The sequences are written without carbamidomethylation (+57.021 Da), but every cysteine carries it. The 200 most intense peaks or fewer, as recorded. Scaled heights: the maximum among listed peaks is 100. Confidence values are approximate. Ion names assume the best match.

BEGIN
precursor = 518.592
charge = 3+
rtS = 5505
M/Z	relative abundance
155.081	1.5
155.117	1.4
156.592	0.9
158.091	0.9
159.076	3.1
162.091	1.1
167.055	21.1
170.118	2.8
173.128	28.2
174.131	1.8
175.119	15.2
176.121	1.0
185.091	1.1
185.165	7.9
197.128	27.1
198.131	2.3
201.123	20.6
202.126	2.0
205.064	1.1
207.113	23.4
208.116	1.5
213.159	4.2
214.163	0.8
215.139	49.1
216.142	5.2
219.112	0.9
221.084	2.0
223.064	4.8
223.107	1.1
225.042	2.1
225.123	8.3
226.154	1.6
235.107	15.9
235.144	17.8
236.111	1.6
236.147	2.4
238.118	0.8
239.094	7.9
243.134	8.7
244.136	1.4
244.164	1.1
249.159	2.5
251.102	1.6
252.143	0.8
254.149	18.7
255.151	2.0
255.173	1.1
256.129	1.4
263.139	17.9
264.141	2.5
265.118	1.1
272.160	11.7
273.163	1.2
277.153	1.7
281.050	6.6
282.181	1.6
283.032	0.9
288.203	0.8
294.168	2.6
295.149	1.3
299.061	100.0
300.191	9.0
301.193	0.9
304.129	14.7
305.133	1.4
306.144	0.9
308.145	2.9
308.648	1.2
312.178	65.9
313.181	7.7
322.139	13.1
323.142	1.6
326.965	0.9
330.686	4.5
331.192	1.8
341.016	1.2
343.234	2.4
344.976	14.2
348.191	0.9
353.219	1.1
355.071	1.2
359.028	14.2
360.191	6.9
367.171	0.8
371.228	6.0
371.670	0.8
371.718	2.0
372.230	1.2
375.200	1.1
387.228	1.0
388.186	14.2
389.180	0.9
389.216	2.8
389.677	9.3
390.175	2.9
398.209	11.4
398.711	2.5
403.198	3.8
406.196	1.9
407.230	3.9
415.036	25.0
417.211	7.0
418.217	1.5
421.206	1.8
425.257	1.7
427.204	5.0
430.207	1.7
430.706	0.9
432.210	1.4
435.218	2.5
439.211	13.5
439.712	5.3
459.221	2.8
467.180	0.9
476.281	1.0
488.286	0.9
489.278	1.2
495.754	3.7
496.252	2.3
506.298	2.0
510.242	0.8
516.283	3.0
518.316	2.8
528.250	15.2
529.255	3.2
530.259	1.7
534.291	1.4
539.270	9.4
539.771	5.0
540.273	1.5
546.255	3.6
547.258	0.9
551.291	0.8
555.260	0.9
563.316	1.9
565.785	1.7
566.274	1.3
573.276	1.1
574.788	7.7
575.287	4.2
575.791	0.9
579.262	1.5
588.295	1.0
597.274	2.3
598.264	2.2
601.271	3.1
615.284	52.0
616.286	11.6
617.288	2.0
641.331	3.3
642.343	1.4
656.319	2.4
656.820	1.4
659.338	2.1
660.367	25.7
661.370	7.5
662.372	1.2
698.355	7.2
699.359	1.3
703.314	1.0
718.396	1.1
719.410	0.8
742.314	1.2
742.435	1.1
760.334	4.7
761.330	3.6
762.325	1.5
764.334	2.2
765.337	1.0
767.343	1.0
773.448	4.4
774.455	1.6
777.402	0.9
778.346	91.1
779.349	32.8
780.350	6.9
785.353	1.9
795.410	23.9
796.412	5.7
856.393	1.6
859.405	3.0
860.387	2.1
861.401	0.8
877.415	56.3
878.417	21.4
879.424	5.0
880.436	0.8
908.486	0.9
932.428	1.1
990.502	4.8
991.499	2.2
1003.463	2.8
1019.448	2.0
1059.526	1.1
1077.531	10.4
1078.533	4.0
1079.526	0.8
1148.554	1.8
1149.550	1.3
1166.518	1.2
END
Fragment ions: y6+ (778.35) | y2+ (312.18) | y7+ (877.42) | y5+ (615.28) | a2+ (215.14) | y6+ isotope (779.35) | internal-SI-CO (173.13) | internal-YA-CO (207.11) | y7+ isotope (878.42) | internal-SI (201.12) | internal-ASI-H2O (254.15) | internal-VY (263.14) | internal-VY-CO (235.14) | internal-YA (235.11) | y4+ (528.25) | y1+ (175.12) | internal-YAS-H2O (304.13) | b3-H2O+ (388.19) | y7++ (439.21) | internal-YAS (322.14) | internal-ASI (272.16) | y5+ isotope (616.29) | y9+ (1077.53) | y9++ (539.27) | y6++ (389.68) | internal-SIV (300.19) | b2+ (243.13) | b2-H2O+ (225.12) | internal-IV-CO (185.17) | y2+ isotope (313.18) | y10++ (574.79) | y6+ 2nd isotope (780.35) | internal-ASIV (371.23) | y7++ isotope (439.71) | a2+ isotope (216.14) | y7+ 2nd isotope (879.42) | y3+ (427.20) | y9++ isotope (539.77) | y8+ (990.50) | y6-H2O+ (760.33) | internal-IV (213.16) | y10++ isotope (575.29) | y9+ isotope (1078.53) | y8++ (495.75) | b5-H2O+ (546.26) | y4+ isotope (529.26) | internal-AS (159.08) | y7-H2O+ (859.41) | y5++ (308.15) | y6++ isotope (390.18) | b4-H2O+ (459.22) | y2-H2O+ (294.17) | internal-VY isotope (264.14) | internal-LY-CO (249.16) | internal-VY-CO isotope (236.15) | y11++ (656.32) | y8++ isotope (496.25) | y5-H2O+ (597.27) | y8+ isotope (991.50) | y7-NH3+ (860.39) | b6-H2O+ (659.34) | internal-SI isotope (202.13) | y5+ 2nd isotope (617.29) | internal-ASI-H2O isotope (255.15) | b3+ (406.20) | internal-SI-CO isotope (174.13) | y7-H2O++ (430.21) | y10-H2O++ (565.79) | internal-LY (277.15) | y4+ 2nd isotope (530.26) | internal-YS (251.10) | internal-YAS isotope (323.14) | internal-YA isotope (236.11) | internal-SIV-H2O (282.18) | y9++ 2nd isotope (540.27) | internal-YA-CO isotope (208.12) | b2+ isotope (244.14) | y11++ isotope (656.82) | internal-YAS-H2O isotope (305.13) | y2-NH3+ (295.15) | y10-NH3++ (566.27) | internal-ASIV isotope (372.23) | y5++ isotope (308.65) | internal-ASI isotope (273.16) | internal-YS-CO (223.11) | y9-H2O+ (1059.53) | y1+ isotope (176.12) | internal-YSTD (467.18) | internal-SIV isotope (301.19) | b5-H2O+ isotope (547.26) | internal-LYA (348.19) | y10++ 2nd isotope (575.79) | y2++ (156.59) | y7-H2O++ isotope (430.71) | y1-NH3+ (158.09) | internal-IV isotope (214.16) | y4-H2O+ (510.24)
Putative peptide: ELYASIVYSTDHR - firm, 99%
Molecular formula: C69H104N18O23; Share of listed intensity explained: 65%; Bond coverage: 11 of 12; Source protein: Succinyl-CoA ligase beta subunit (sucC1, O67330); Observed mass: 1552.754 Da

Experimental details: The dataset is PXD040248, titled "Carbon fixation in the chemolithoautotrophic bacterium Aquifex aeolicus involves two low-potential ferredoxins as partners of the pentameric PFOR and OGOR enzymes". Sample species: Aquifex aeolicus. Conditions of this sample: strain: VF5; material: cells; medium: SME mineral medium with thiosulfate under H2/CO2; time: late exponential phase; extract: total protein extract (5% SDS), S-Trap digestion. Protein cleavage by trypsin. Mass spectrometer: Q Exactive. Fragmentation method: HCD.